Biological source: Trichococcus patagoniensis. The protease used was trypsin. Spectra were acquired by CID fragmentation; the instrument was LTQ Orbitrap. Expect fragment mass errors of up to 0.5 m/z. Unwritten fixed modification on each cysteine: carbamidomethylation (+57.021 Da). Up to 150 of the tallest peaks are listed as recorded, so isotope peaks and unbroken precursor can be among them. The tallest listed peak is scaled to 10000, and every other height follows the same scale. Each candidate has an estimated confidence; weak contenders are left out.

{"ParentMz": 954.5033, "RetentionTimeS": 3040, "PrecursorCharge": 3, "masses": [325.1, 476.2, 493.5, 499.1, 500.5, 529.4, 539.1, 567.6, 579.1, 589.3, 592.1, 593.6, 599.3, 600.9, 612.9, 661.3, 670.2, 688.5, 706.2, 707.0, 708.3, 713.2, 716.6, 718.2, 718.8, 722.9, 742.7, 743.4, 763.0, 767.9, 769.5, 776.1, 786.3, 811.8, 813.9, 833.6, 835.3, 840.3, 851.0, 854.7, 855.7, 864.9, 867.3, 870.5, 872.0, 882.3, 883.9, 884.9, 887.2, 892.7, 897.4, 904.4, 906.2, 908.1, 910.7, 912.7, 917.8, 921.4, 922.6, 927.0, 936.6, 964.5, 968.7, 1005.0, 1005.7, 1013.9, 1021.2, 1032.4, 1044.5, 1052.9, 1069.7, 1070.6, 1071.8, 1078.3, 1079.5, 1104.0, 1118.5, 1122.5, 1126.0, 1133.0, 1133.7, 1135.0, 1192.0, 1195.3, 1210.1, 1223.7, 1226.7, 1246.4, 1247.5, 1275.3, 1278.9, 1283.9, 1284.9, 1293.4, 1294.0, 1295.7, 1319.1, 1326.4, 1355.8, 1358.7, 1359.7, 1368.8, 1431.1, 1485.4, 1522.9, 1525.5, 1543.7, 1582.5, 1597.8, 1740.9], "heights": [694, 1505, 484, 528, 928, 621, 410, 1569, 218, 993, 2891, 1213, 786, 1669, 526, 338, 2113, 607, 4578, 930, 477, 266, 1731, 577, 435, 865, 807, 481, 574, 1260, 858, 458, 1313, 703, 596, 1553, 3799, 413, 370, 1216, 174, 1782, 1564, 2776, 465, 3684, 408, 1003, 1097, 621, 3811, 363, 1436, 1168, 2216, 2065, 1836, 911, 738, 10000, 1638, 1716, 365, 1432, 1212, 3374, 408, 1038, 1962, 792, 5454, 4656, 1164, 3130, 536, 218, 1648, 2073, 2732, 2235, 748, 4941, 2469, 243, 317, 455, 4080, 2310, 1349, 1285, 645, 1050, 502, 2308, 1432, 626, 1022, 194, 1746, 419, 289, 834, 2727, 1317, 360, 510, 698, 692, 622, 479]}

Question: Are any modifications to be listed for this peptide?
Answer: Yep: oxidation on M22.

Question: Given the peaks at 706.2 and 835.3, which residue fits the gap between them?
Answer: A gap of 129.1 fits glutamate (E), residue mass 129.0.

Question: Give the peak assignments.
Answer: 718.2 -> y6, 904.4 -> y8 +AD, 1032.4 -> y9 +Q, 1246.4 -> y11 +IT, 1543.7 -> y14 +LAI, 870.5 -> y16 2+ +PV, 921.4 -> y17 2+ +T, 1013.9 -> y19 2+ +EG, 1078.3 -> y20 2+ +E, 1135.0 -> y21 2+ +I, 1192.0 -> y22 2+ +L, 1226.7 -> y23 2+ +A, 1283.9 -> y24 2+ +I, 706.2 -> b7, 835.3 -> b8 +E, 964.5 -> b9 +E, 1021.2 -> b10 +G, 1122.5 -> b11 +T, 716.6 -> b14 2+ +PVL, 864.9 -> b17 2+ +AII, 1293.4 -> b25 2+, 887.2 -> y8-NH3, 1005.0 -> y19-H2O 2+, 1069.7 -> y20-H2O 2+, 1126.0 -> y21-H2O 2+, 1597.8 -> b16-H2O, 1247.5 -> y11 iso1

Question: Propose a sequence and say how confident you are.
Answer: HGTIALIEEGTPVLAIITQADM[+15.9949]ASHTR
Reliability: 99%

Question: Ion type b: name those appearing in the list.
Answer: b7, b8, b9, b10, b11, b14, b17 and b25.

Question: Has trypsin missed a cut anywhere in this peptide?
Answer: There are none.